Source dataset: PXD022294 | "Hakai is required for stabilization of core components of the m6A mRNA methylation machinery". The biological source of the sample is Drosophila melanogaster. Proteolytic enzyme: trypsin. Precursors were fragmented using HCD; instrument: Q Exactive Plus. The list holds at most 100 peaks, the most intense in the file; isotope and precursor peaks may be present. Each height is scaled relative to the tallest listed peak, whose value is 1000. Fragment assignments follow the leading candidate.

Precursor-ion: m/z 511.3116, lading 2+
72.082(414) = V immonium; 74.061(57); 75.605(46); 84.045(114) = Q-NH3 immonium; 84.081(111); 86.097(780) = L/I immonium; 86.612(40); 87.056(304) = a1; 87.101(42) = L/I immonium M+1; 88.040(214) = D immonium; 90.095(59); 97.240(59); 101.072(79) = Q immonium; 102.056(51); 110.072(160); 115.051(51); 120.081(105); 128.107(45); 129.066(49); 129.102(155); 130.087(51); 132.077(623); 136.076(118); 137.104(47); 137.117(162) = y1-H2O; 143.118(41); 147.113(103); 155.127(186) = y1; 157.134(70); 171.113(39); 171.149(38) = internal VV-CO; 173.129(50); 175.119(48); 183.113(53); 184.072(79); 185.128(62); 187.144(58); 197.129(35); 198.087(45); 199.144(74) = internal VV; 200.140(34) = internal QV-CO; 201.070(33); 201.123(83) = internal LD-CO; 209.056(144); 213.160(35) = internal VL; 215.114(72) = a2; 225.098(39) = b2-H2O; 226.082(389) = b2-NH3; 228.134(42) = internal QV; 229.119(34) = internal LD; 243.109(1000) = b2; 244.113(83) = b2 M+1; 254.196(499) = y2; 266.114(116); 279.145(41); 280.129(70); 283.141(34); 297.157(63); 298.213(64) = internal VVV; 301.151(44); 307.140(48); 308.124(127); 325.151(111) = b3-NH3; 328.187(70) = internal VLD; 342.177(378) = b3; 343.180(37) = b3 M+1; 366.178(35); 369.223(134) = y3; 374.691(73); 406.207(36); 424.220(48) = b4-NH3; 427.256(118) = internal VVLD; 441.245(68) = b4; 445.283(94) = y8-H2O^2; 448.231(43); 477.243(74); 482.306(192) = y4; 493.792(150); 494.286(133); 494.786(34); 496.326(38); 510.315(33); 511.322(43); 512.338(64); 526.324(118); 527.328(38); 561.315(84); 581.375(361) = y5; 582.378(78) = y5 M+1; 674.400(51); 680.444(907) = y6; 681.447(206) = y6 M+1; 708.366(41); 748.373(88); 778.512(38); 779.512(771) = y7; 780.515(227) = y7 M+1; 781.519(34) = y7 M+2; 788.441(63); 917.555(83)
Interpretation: NQVVVLDVK(+8) [very high, 99%]
Modifications: a heavy SILAC label on K9; Theoretical neutral mass: 1020.6059 Da; Precursor mass error: +2.7 ppm; Explained intensity: 65%; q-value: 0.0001